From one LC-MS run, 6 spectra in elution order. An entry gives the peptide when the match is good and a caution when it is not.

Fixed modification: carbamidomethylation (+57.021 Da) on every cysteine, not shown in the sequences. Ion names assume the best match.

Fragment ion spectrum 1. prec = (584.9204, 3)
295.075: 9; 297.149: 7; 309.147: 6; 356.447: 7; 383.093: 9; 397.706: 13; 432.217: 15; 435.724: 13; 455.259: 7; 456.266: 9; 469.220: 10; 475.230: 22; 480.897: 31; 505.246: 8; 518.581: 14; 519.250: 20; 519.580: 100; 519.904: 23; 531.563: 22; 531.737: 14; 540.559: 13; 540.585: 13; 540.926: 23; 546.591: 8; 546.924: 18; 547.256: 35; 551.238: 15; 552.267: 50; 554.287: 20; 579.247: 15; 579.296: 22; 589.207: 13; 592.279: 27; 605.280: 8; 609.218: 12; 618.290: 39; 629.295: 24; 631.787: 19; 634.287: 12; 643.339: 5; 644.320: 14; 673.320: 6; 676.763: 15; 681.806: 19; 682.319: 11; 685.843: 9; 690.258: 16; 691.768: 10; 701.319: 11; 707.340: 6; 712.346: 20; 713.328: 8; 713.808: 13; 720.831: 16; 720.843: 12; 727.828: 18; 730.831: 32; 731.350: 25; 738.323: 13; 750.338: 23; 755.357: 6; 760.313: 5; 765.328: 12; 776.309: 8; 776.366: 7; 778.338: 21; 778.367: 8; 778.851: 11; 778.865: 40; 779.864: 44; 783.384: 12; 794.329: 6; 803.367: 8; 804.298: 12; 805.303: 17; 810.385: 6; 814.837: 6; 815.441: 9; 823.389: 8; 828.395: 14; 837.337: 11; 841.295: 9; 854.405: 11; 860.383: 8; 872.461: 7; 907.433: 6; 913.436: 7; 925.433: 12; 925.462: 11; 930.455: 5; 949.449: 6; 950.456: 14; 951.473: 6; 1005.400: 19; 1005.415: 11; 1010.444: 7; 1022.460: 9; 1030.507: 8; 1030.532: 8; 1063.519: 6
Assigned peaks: 383.09 is b3 | 432.22 is y4 | 475.23 is y8^2 | 519.25 is b10-98^2 | 552.27 is precursor-98^3 | 579.25 is precursor-17^3 | 592.28 is b6-98 | 618.29 is y5 | 629.30 is y11^2 | 685.84 is y12^2 | 690.26 is b6 | 720.84 is y13-17^2 | 738.32 is y6-17 | 755.36 is y6 | 776.31 is a7 | 803.37 is b8-98 | 804.30 is b7 | 949.45 is y8 | 1063.52 is y9
What it could be:
#1 T[Phospho]NSIGHNPPHWGAER, 80%
#2 TNS[Phospho]IGHNPPHWGAER, 20%
From protein: Adenylate cyclase type 5 (ADCY5, O95622)
Protein positions: 664-678

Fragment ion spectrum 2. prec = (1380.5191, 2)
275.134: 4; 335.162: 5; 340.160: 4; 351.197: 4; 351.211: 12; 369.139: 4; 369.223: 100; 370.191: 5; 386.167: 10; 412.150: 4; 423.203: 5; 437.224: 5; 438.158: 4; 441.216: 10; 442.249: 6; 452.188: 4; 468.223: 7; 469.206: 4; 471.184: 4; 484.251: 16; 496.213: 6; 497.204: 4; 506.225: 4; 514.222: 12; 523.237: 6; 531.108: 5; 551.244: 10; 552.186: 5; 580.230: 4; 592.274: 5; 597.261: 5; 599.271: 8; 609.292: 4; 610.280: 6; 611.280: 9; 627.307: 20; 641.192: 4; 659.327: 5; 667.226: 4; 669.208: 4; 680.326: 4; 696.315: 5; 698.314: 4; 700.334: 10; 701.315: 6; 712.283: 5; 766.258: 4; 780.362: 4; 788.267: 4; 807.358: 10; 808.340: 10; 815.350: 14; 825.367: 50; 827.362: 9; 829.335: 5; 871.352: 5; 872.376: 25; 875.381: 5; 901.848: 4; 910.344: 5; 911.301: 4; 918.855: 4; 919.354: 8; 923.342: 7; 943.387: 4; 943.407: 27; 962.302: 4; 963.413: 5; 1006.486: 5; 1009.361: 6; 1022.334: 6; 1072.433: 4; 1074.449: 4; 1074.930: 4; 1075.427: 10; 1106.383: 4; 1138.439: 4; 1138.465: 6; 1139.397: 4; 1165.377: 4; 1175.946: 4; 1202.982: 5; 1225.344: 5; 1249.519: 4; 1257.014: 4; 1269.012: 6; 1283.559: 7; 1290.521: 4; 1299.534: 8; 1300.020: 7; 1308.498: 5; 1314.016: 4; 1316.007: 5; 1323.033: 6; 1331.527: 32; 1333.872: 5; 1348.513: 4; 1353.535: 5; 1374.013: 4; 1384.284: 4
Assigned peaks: none
What it could be: not identified

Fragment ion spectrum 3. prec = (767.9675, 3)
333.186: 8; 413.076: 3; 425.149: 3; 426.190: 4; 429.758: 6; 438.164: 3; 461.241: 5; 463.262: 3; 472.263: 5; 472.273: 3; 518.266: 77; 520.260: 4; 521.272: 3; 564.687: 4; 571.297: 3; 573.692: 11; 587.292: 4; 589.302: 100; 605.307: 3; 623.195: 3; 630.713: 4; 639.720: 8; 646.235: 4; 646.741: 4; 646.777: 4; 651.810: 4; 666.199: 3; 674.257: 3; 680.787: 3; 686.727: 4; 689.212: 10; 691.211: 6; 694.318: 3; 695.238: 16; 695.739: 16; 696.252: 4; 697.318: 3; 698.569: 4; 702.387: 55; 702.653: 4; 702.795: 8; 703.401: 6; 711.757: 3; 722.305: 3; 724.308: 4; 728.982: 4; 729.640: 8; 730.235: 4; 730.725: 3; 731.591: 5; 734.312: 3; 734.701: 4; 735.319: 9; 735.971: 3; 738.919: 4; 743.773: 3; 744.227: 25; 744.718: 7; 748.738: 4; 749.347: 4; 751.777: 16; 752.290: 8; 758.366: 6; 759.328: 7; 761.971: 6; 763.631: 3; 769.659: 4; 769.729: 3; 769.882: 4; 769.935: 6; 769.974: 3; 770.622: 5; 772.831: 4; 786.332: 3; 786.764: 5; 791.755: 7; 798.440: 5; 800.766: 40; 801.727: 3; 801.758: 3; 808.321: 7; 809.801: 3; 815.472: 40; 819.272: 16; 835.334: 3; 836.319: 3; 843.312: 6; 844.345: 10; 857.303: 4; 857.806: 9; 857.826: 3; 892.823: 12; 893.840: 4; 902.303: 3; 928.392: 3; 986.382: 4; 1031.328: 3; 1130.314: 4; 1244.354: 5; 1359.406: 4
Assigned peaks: 333.19 is y3 | 425.15 is b3 | 461.24 is y4 | 463.26 is y9-18^2 | 472.27 is y9^2 | 518.27 is y5 | 521.27 is y10-17^2 | 571.30 is y6-18 | 573.69 is b9-98^2 | 587.29 is y11^2 | 589.30 is y6 | 651.81 is y12^2 | 691.21 is b5 | 695.24 is b11-98^2 | 695.74 is b11-98^2+i | 702.39 is y7 | 735.32 is precursor-98^3 | 744.23 is b11^2 | 751.78 is b12-98^2 | 761.97 is precursor-18^3 | 791.76 is b12-18^2 | 798.44 is y8-17 | 800.77 is b12^2 | 808.32 is b13-98^2 | 815.47 is y8 | 819.27 is b6 | 857.30 is b13^2 | 892.82 is b14^2 | 902.30 is b7-98 | 1244.35 is b9 | 1359.41 is b10
What it could be:
#1 S[Phospho]RTS[Phospho]VQT[Phospho]EDDQLIAGQSAR, 70%
#2 SRT[Phospho]S[Phospho]VQT[Phospho]EDDQLIAGQSAR, 20%
#3 S[Phospho]RT[Phospho]SVQT[Phospho]EDDQLIAGQSAR, 10%

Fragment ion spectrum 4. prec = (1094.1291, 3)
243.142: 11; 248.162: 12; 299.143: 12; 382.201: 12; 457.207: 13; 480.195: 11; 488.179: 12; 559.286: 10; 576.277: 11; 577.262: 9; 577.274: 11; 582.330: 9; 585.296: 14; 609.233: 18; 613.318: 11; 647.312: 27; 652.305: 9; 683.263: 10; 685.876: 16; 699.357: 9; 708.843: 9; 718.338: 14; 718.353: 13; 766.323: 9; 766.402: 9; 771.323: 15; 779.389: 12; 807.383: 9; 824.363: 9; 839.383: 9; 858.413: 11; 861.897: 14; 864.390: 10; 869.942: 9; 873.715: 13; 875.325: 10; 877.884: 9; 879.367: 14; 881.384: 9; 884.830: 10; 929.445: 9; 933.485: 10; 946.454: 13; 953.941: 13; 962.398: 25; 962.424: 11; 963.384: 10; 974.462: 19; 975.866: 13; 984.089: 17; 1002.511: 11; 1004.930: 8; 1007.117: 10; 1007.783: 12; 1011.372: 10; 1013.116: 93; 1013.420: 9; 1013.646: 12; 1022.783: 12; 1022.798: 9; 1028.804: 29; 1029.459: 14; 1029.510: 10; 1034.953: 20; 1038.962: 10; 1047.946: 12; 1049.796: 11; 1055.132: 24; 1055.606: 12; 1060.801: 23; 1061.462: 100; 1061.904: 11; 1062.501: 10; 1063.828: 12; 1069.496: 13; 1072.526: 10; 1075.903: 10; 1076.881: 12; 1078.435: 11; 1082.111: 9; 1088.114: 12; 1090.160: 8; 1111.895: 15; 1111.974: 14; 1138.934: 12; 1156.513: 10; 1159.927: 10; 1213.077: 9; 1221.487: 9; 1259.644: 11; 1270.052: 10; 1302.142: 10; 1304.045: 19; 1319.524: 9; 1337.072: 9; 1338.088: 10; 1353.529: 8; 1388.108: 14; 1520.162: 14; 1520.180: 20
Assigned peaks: 480.20 is b4 | 576.28 is y6 | 609.23 is b5 | 647.31 is y7 | 718.35 is y8 | 861.90 is y17^2 | 929.45 is y10-17 | 946.45 is y10 | 962.40 is b8 | 975.87 is b17^2 | 1011.37 is b18^2 | 1038.96 is y21-98^2 | 1061.46 is precursor-98^3 | 1075.90 is b19^2 | 1088.11 is precursor-18^3 | 1221.49 is b11 | 1259.64 is y13 | 1304.05 is b25-98^2
What it could be:
#1 RVS[Phospho]GEPQQSGDGS[Phospho]LS[Phospho]PQAEAIEVAAGESAGR, 65%
#2 RVS[Phospho]GEPQQS[Phospho]GDGSLS[Phospho]PQAEAIEVAAGESAGR, 10%

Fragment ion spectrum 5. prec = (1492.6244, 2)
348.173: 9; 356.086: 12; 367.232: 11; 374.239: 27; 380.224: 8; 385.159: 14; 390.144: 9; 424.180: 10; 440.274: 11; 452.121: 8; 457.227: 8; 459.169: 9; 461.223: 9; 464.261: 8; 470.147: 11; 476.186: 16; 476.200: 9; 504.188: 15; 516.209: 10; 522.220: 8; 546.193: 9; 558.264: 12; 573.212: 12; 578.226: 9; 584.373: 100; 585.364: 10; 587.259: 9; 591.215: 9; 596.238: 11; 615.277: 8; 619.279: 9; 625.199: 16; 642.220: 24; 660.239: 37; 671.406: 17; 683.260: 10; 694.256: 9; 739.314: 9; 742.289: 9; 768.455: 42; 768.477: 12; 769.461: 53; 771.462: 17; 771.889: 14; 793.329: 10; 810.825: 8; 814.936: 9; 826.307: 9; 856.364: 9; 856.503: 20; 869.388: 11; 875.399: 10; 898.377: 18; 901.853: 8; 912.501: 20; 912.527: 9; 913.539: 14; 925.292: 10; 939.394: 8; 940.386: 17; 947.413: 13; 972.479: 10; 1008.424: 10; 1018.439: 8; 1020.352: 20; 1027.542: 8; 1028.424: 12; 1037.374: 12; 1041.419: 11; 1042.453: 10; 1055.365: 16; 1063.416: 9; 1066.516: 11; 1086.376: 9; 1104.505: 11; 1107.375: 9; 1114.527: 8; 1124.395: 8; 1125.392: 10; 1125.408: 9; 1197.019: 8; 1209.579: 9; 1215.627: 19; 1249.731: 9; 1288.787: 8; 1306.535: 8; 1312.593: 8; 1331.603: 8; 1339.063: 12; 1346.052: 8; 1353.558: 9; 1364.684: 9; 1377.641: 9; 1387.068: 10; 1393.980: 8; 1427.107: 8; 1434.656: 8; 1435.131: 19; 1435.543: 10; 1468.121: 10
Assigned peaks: 374.24 is y4 | 390.14 is b3 | 504.19 is b4 | 573.21 is b5-18 | 584.37 is y6 | 591.22 is b5 | 660.24 is b6-98 | 671.41 is y7 | 768.46 is y8 | 769.46 is y8+i | 912.53 is y10 | 913.54 is y10+i | 925.29 is b8-17 | 972.48 is y20-98^2 | 1027.54 is y11 | 1037.37 is b9-18 | 1104.51 is y22-18^2 | 1124.40 is b10-98 | 1125.39 is b10-98+i | 1125.41 is b10-98+i | 1197.02 is y23^2 | 1215.63 is y13 | 1346.05 is y26-17^2
What it could be:
#1 M[Oxidation]QNNSS[Phospho]PSIS[Phospho]PNTSFTSDGSPSPLGGIK via the M+1 peak, 25%
#2 M[Oxidation]QNNSS[Phospho]PSISPNTS[Phospho]FTSDGSPSPLGGIK via the M+1 peak, 20%
#3 M[Oxidation]QNNSS[Phospho]PSISPNT[Phospho]SFTSDGSPSPLGGIK via the M+1 peak, 10%
#4 M[Oxidation]QNNSSPS[Phospho]ISPNTS[Phospho]FTSDGSPSPLGGIK via the M+1 peak, 5%

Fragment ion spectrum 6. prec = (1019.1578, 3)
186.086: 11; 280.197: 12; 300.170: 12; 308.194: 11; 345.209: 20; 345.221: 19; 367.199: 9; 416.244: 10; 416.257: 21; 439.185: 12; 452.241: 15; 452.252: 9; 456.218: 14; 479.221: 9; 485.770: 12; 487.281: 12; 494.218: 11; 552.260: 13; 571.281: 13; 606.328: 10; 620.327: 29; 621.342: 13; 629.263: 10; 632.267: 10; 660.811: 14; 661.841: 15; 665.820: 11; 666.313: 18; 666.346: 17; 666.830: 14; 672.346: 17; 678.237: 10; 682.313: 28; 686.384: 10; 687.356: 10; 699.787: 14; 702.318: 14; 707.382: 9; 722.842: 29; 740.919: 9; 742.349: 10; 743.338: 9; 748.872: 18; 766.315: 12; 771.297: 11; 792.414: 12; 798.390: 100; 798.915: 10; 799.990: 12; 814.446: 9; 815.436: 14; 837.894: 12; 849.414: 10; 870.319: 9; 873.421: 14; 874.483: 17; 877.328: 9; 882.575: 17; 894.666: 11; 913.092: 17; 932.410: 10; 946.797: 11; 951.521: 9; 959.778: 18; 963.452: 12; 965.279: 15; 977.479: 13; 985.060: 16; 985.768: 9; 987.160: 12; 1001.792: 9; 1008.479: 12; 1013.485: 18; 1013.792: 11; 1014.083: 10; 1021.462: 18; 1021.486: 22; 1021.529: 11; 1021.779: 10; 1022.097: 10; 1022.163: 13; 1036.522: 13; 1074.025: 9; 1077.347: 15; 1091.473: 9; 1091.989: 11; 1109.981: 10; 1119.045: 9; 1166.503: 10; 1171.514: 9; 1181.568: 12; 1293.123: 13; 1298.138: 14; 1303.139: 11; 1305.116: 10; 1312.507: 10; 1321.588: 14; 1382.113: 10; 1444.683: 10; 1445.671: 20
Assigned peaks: 345.21 is y3 | 416.26 is y4 | 452.25 is b5 | 487.28 is y5 | 620.33 is b7 | 1091.47 is y20^2 | 1293.12 is y25-18^2
What it could be:
#1 GSPPLPAGPVPSQDITLS[Phospho]SEEEAEVAAPTK via the M+1 peak, 20%
#2 GSPPLPAGPVPSQDITLSS[Phospho]EEEAEVAAPTK via the M+1 peak, 20%
#3 GSPPLPAGPVPSQDIT[Phospho]LSSEEEAEVAAPTK via the M+1 peak, 10%
#4 GSPPLPAGPVPS[Phospho]QDITLSSEEEAEVAAPTK via the M+1 peak, 5%

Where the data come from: Sample organism: Homo sapiens. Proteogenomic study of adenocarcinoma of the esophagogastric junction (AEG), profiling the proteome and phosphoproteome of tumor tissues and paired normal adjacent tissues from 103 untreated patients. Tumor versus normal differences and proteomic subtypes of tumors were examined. Proteolytic enzyme: trypsin. The data come from autoflex.